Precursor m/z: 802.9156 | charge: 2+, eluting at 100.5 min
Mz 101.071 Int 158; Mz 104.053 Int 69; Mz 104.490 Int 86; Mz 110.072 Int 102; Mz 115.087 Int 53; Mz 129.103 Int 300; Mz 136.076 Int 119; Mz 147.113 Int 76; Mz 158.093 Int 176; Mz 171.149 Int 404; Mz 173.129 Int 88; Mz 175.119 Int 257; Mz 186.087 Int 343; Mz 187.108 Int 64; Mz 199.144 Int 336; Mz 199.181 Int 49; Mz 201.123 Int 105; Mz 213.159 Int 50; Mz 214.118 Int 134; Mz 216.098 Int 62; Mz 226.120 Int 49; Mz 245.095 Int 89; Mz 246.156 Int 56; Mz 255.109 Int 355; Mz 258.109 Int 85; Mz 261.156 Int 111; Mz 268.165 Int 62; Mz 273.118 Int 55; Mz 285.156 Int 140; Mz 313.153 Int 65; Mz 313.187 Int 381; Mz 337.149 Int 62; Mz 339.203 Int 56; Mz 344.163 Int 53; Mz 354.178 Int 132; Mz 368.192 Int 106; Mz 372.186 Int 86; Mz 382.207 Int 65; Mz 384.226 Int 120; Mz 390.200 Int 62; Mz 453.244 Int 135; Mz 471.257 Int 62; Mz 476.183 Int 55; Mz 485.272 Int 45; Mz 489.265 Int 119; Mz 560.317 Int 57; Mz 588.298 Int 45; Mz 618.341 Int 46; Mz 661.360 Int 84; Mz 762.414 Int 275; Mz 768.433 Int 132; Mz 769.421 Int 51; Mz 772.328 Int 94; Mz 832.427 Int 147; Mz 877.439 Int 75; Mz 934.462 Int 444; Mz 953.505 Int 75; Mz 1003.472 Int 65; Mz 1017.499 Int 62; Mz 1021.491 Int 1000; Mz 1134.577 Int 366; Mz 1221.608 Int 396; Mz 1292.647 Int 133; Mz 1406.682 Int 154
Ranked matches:
  VVNASISGDTTSGGLAR (confidence 99%)
Mods: none
Precursor error: +0.1 ppm
Protein: GDSL-like protein (L490_2823, A0ABR4RCV1)
Protein's organism: Bordetella bronchiseptica
Fragment assignments:
Mz 101.071 Int 158 (?); Mz 104.053 Int 69 (?); Mz 104.490 Int 86 (?); Mz 110.072 Int 102 (?); Mz 115.087 Int 53 (?); Mz 129.103 Int 300 (?); Mz 136.076 Int 119 (?); Mz 147.113 Int 76 (?); Mz 158.093 Int 176 (y1-17); Mz 171.149 Int 404 (a2); Mz 173.129 Int 88 (SI-28 internal); Mz 175.119 Int 257 (y1); Mz 186.087 Int 343 (NA internal); Mz 187.108 Int 64 (?); Mz 199.144 Int 336 (b2); Mz 199.181 Int 49 (?); Mz 201.123 Int 105 (SI internal); Mz 213.159 Int 50 (?); Mz 214.118 Int 134 (VN internal); Mz 216.098 Int 62 (?); Mz 226.120 Int 49 (?); Mz 245.095 Int 89 (?); Mz 246.156 Int 56 (y2); Mz 255.109 Int 355 (NAS-18 internal); Mz 258.109 Int 85 (?); Mz 261.156 Int 111 (?); Mz 268.165 Int 62 (?); Mz 273.118 Int 55 (NAS internal); Mz 285.156 Int 140 (VNA internal); Mz 313.153 Int 65 (?); Mz 313.187 Int 381 (b3); Mz 337.149 Int 62 (?); Mz 339.203 Int 56 (?); Mz 344.163 Int 53 (?); Mz 354.178 Int 132 (?); Mz 368.192 Int 106 (?); Mz 372.186 Int 86 (VNAS internal); Mz 382.207 Int 65 (?); Mz 384.226 Int 120 (b4); Mz 390.200 Int 62 (?); Mz 453.244 Int 135 (b5-18); Mz 471.257 Int 62 (b5); Mz 476.183 Int 55 (?); Mz 485.272 Int 45 (?); Mz 489.265 Int 119 (?); Mz 560.317 Int 57 (y6); Mz 588.298 Int 45 (?); Mz 618.341 Int 46 (?); Mz 661.360 Int 84 (y7); Mz 762.414 Int 275 (y8); Mz 768.433 Int 132 (?); Mz 769.421 Int 51 (?); Mz 772.328 Int 94 (?); Mz 832.427 Int 147 (?); Mz 877.439 Int 75 (y9); Mz 934.462 Int 444 (y10); Mz 953.505 Int 75 (?); Mz 1003.472 Int 65 (?); Mz 1017.499 Int 62 (?); Mz 1021.491 Int 1000 (y11); Mz 1134.577 Int 366 (y12); Mz 1221.608 Int 396 (y13); Mz 1292.647 Int 133 (y14); Mz 1406.682 Int 154 (y15)
Likely also present: MSQELGQPM[Oxidation]VVENK [z=2] - y1 (147.113), y2 (261.156), y3 (390.200), b4 (476.183), y4 (489.265), y7 (832.427), y9 (1017.499)

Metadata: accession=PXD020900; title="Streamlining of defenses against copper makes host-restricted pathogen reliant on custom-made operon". The biological source of the sample is Bordetella bronchiseptica. Digestion enzyme: trypsin. The instrument was Q Exactive.